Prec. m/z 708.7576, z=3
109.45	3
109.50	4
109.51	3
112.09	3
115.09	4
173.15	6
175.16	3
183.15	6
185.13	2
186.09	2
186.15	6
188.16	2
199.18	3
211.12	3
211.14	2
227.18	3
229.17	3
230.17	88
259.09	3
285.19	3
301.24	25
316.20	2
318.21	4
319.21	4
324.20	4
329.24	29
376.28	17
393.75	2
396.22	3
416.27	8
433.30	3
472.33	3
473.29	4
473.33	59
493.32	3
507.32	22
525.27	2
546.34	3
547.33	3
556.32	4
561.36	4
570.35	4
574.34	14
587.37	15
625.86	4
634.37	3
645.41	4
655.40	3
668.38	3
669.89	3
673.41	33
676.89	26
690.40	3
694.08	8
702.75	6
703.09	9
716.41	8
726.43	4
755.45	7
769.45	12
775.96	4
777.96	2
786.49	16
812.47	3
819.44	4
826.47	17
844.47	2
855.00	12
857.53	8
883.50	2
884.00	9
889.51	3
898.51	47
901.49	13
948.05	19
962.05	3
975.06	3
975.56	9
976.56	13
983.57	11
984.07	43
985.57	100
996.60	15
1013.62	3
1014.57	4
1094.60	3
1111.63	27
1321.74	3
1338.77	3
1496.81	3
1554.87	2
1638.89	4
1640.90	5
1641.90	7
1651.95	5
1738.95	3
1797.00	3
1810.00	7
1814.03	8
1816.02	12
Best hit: (tmt)-VSGTVIARPLGQENPK(tmt)
Chance of being right: 99%
Modifications: a TMT 6/10/11-plex tag on the N-terminus and a TMT 6/10/11-plex tag on K16 | Monoisotopic mass: 2123.2468 Da | Precursor mass error: +1.9 ppm | From protein: Aspartate--tRNA ligase, mitochondrial (Dars2, Q3KRD0) | Residues: 117-132 | Measured neutral mass: 2123.251 Da
Assignments:
112.09 → imm R-NH3
183.15 → PL-CO internal
185.13 → IA internal
186.09 → GQ internal
211.14 → PL internal
230.17 → tag ion
301.24 → a(1)
329.24 → b(1)
376.28 → y(1)
396.22 → PLGQ internal
416.27 → b(2)
473.29 → b(3)
473.33 → y(2)
507.32 → b(8)^2
525.27 → PLGQE internal
546.34 → a(4)
547.33 → b(9)-NH3^2
556.32 → y(8)^2
570.35 → y(3)-NH3
574.34 → b(4)
587.37 → y(3)
625.86 → y(9)-NH3^2
634.37 → y(9)^2
645.41 → a(5)
655.40 → b(5)-H2O
669.89 → y(10)^2
673.41 → b(5)
702.75 → prec-H2O^3
703.09 → prec-NH3^3
716.41 → y(4)
726.43 → y(11)^2
769.45 → b(13)^2
775.96 → y(12)^2
786.49 → b(6)
826.47 → b(14)^2
844.47 → y(5)
855.00 → y(14)^2
857.53 → b(7)
889.51 → y(15)-H2O^2
898.51 → y(15)^2
901.49 → y(6)
996.60 → b(8)-NH3
1013.62 → b(8)
1014.57 → y(7)
1094.60 → y(8)-NH3
1111.63 → y(8)
1321.74 → y(10)-NH3
1338.77 → y(10)

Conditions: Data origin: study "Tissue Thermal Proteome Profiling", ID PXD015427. The sample analysed here came from Rattus norvegicus. Thermal proteome profiling is applied to tissues from animals dosed with the histone deacetylase inhibitor panobinostat, and to whole blood, to map proteome-wide thermal stability and organ-specific target and off-target engagement. Samples heated across a temperature range are multiplexed with TMT10 labels, so each run holds several temperature points. The digesting enzyme was trypsin. Instrument and fragmentation method: Q Exactive, HCD.